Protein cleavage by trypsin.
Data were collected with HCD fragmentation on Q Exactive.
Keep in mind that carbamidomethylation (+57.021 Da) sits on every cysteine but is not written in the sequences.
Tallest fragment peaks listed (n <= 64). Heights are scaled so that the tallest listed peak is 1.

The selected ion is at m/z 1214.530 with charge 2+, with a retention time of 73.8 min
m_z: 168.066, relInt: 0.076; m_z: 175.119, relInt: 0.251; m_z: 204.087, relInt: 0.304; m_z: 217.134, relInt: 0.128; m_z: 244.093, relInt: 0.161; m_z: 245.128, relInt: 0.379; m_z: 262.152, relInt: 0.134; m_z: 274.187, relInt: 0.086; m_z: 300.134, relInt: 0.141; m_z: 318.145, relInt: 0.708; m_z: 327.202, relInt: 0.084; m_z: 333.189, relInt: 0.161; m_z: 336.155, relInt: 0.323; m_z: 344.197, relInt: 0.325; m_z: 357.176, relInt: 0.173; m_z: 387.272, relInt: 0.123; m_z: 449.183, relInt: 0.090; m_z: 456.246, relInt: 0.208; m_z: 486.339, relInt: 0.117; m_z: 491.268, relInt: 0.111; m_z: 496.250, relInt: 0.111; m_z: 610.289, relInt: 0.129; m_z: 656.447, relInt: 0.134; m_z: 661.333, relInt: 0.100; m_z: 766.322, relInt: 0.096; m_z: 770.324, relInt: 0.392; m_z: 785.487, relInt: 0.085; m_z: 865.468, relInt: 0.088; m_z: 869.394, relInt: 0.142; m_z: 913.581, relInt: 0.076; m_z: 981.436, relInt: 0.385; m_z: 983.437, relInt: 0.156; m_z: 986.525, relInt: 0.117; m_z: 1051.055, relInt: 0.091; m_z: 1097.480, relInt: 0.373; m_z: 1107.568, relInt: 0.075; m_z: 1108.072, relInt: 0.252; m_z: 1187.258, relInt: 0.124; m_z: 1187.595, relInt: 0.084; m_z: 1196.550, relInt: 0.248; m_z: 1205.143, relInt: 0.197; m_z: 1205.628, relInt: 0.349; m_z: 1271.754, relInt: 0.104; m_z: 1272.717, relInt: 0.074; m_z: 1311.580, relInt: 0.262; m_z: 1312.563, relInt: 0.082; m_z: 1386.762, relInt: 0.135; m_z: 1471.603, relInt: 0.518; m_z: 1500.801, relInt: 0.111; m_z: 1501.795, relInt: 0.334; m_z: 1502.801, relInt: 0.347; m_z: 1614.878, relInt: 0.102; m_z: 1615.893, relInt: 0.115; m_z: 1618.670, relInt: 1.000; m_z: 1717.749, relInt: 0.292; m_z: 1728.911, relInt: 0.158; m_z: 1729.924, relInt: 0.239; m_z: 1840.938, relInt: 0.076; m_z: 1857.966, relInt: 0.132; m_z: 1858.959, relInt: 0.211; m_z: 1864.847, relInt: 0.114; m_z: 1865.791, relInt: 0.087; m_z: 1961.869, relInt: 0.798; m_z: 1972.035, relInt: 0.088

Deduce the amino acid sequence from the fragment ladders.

With a charge of 2+, the precursor at m/z 1214.530 amounts to 2427.045 Da as a neutral molecule.

We read the y series from the C-terminus, starting from water plus a proton (19.018):
y1 175.119: +156.101 = R
y2 262.152: +87.033 = S
y3 333.189: +71.037 = A
y4 496.250: +163.061 = Y
y5 610.289: +114.039 = N
y6 770.324: +160.035 = C(+57.02)
y7 869.394: +99.070 = V
y8 983.437: +114.043 = N
y9 1097.480: +114.043 = N
y10 1196.550: +99.070 = V
y11 1311.580: +115.030 = D
y12 1471.603: +160.023 = C(+57.02)
y13 1618.670: +147.067 = F
y14 1717.749: +99.079 = V
y16 1961.869: +244.120 = a mass that would fit F + P, or L/I + M
MH+ - last y ion: 466.18 = residues left unassigned

Putting the steps together: [gap 466.18][gap 244.120]VFCDVNNVCNYASR. This is not a full sequence.

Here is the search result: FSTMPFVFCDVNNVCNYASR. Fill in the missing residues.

- FSTM: calculated 466.189, observed 466.18
- PF: calculated 244.121, observed 244.120
Peptide mass: 2427.045 Da (calculated).

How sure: very high, 99%
Annotated peaks:
| m/z | ion |
|---|---|
| 175.119 | y1 |
| 245.128 | y2-NH3 |
| 262.152 | y2 |
| 318.145 | b3-H2O |
| 333.189 | y3 |
| 336.155 | b3 |
| 344.197 | PFV internal |
| 449.183 | b4-H2O |
| 491.268 | PFVF internal |
| 496.250 | y4 |
| 610.289 | y5 |
| 766.322 | PFVFCD internal |
| 770.324 | y6 |
| 869.394 | y7 |
| 981.436 | y16 2+ |
| 983.437 | y8 |
| 1097.480 | y9 |
| 1196.550 | y10 |
| 1311.580 | y11 |
| 1471.603 | y12 |
| 1618.670 | y13 |
| 1717.749 | y14 |
| 1961.869 | y16 |
Probably mixed in: VLNELENIDDDLEKEGIVIVR/2 at m/z 1213.15, with y2 274.187, b3 327.202, y3 387.272, b4 456.246, y4 486.339, y6 656.447, y7 785.487, y8 913.581